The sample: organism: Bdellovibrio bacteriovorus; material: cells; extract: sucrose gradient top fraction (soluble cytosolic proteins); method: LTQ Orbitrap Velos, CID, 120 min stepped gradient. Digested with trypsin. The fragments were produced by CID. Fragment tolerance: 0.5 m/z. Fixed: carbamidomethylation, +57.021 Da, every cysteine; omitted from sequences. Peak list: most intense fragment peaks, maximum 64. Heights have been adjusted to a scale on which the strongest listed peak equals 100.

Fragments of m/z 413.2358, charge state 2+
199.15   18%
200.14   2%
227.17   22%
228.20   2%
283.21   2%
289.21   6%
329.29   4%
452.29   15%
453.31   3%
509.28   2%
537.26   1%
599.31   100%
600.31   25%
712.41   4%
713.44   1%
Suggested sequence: ILFYGGR
Reliability: 99%
Mods: none
Elemental formula: C40H60N10O9
Precursor mass error: +3.1 ppm
Explained intensity: 95%
Bonds covered: 4 of 6
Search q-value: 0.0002
Source protein: Elongation factor G 2 (fusA2, Q6MP77)
Location: 30-36
Precursor neutral mass: 824.457 Da
Identified fragments: 289.21 y(3), 452.29 y(4), 599.31 y(5), 712.41 y(6), 227.17 b(2), 537.26 b(4), 199.15 a(2), 453.31 y(4) M+1, 600.31 y(5) M+1, 713.44 y(6) M+1